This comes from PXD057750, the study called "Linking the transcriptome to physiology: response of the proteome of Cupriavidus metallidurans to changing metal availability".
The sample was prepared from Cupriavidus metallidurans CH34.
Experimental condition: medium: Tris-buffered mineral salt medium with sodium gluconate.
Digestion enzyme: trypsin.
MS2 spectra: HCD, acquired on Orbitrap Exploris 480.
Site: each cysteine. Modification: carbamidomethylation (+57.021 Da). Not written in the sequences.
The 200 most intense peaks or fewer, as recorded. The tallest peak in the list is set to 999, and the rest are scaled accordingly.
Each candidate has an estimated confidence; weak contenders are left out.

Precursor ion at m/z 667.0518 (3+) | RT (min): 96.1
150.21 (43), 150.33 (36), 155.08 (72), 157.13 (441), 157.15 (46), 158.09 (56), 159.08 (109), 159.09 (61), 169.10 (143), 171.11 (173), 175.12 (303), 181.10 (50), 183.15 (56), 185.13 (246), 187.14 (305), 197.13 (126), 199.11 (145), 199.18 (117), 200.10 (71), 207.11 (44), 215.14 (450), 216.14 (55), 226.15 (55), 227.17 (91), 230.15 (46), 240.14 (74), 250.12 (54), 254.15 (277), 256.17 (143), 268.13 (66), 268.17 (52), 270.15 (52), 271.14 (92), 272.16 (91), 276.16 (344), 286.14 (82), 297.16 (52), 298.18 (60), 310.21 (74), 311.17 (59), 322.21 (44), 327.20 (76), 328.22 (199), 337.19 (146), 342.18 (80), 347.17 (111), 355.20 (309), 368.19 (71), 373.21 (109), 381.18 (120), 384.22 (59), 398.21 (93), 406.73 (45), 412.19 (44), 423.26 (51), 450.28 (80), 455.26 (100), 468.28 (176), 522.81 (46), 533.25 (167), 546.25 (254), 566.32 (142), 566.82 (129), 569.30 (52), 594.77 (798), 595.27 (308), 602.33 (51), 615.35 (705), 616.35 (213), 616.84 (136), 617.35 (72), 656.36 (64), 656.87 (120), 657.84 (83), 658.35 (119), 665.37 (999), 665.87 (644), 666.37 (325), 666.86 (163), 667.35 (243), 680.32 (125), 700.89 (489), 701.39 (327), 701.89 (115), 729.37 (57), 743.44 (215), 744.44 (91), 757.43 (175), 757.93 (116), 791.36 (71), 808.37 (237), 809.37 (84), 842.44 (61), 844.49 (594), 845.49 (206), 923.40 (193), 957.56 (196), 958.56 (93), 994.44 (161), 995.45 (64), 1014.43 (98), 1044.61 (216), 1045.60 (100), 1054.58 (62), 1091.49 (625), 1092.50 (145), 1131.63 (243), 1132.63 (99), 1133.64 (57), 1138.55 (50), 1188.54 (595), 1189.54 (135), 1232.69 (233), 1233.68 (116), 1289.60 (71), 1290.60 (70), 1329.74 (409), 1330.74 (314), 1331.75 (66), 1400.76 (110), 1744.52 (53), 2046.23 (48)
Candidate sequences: {"GTITLLAPTSSITKPIETR": "almost certain"}
Modified residues: none; Error: -1.3 ppm; Intensity explained: 60%; Species: Cupriavidus metallidurans; Precursor neutral mass: 1998.134 Da
Interpreted peaks: 158.09 (y1-NH3), 159.08 (b2), 169.10 (int AP), 171.11 (int PT-CO), 175.12 (y1), 181.10 (int PT-H2O), 187.14 (int TI-CO), 197.13 (int TI-H2O), 199.11 (int PT), 199.18 (int LL-CO), 215.14 (int TI), 216.14 (int TI 13C), 226.15 (int KP), 227.17 (int LL), 230.15 (int TK), 254.15 (b3-H2O), 268.13 (int PTS-H2O), 270.15 (int APT), 272.16 (b3), 276.16 (y2), 286.14 (int PTS), 310.21 (int ITL-H2O), 328.22 (int ITL), 355.20 (b4-H2O), 373.21 (b4), 468.28 (b5-H2O), 522.81 (y9++), 566.32 (y10++), 566.82 (y10++ 13C), 615.35 (y5), 616.35 (y5 13C), 616.84 (y11++), 617.35 (y11++ 13C), 656.36 (y12-H2O++), 656.87 (y12-NH3++), 665.37 (y12++), 665.87 (y12++ 13C), 666.37 (y12++ 13C2), 700.89 (y13++), 701.39 (y13++ 13C), 701.89 (y13++ 13C2), 743.44 (y6), 744.44 (y6 13C), 757.43 (y14++), 757.93 (y14++ 13C), 844.49 (y7), 845.49 (y7 13C), 957.56 (y8), 958.56 (y8 13C), 1044.61 (y9), 1045.60 (y9 13C), 1131.63 (y10), 1132.63 (y10 13C), 1133.64 (y10 13C2), 1232.69 (y11), 1329.74 (y12), 1330.74 (y12 13C), 1331.75 (y12 13C2), 1400.76 (y13)
Likely also present: ALAAGAASVTPPADQFWGDR, 3+, precursor 667.67. Ions: 185.13 (b2), 256.17 (b3), 327.20 (b4), 347.17 (y3), 384.22 (b5), 455.26 (b6), 533.25 (y4), 808.37 (y6), 923.40 (y7), 994.44 (y8), 1091.49 (y9), 1188.54 (y10), 1289.60 (y11)